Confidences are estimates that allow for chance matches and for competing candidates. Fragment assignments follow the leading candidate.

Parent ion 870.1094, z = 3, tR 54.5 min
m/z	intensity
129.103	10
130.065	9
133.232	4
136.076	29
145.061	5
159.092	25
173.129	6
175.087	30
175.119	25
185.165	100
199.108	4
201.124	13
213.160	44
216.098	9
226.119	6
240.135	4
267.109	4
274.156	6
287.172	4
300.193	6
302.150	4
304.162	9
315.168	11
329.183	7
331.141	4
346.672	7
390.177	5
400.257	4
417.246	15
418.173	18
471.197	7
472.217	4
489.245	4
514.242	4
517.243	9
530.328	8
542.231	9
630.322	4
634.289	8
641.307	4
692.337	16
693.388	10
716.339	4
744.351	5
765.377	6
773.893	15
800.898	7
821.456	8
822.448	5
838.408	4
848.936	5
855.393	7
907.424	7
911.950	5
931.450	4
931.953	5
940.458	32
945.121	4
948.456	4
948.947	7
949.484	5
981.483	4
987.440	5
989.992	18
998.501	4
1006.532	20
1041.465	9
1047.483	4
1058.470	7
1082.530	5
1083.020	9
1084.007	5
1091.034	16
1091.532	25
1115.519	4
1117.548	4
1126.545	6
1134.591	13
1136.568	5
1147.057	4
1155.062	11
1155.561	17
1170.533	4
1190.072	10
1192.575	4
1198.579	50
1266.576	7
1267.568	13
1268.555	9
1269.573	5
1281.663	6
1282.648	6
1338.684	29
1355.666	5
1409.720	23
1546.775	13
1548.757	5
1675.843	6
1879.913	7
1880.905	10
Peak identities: {"185.165": "a2", "1198.579": "y21++", "213.160": "b2", "940.458": "y16++", "1338.684": "y11", "136.076": "Y immonium", "1091.532": "y18++ M+1", "159.092": "W immonium", "175.119": "y1", "1409.720": "y12", "1006.532": "y8", "418.173": "internal SGAW[Oxidation]", "989.992": "y17++", "1155.561": "y20++ M+1", "1091.034": "y18++", "773.893": "y13++", "417.246": "y3", "1546.775": "y13", "1134.591": "y9", "201.124": "internal LS", "1155.062": "y20++", "1190.072": "y21-NH3++", "693.388": "y5", "1880.905": "y16 M+1", "216.098": "internal SGA", "304.162": "y2", "530.328": "y4", "821.456": "y6", "329.183": "internal LSGA", "471.197": "internal GFEH", "1879.913": "y16", "1126.545": "y19++", "1281.663": "y10", "300.193": "b3", "765.377": "y13-NH3++", "173.129": "internal LS-CO", "274.156": "internal W[Oxidation]V-CO", "931.953": "y16-NH3++", "390.177": "internal GFQG", "145.061": "internal SG", "1082.530": "y18-NH3++", "911.950": "y15++", "981.483": "y17-NH3++", "630.322": "b6", "331.141": "internal GAW[Oxidation]", "838.408": "y14++", "931.450": "y16-H2O++", "302.150": "internal W[Oxidation]V", "267.109": "internal EH"}
Ranked matches:
#1 VLSGAW[Oxidation]VGFEHAGFQGQQYILER (0.75)
#2 other (0.25)

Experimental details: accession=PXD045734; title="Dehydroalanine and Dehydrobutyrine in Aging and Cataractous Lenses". The analysed material came from Homo sapiens. The sample: material: lens fiber cells; extract: urea-insoluble fraction; lens region: inner nucleus. Protease used: trypsin. Which instrument and fragmentation? Q Exactive and HCD.